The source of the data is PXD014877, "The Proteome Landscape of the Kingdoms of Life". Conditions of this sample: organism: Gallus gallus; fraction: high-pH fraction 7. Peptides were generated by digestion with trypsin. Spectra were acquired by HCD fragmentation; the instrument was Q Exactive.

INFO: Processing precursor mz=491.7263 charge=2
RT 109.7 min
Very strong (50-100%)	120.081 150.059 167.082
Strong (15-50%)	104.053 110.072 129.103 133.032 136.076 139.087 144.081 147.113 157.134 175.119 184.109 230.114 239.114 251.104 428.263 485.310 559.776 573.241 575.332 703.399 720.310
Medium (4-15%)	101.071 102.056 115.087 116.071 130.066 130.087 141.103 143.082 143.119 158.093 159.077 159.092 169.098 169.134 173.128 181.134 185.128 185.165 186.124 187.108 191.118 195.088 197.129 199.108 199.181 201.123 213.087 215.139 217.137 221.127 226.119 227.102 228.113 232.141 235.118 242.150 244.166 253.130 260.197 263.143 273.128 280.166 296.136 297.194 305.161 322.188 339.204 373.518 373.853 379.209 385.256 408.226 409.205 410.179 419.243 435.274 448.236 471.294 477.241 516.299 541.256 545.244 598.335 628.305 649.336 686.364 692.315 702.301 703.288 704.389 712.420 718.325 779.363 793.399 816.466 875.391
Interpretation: THGNYFLM
Conf.: secure
Competing matches: n/a
Peptide ends: one end was not made by the enzyme
Order taken from the database: T1-H2
Marked peaks:
- imm M, 104.05
- imm H, 110.07
- imm F, 120.08
- imm Y, 136.08
- y1, 150.06
- b2, 239.11
- y2, 263.14
- b3, 296.14
- b4, 410.18
- a5, 545.24
- b5, 573.24
- a6, 692.32
- b6-H2O, 702.30
- b6-NH3, 703.29
- b6, 720.31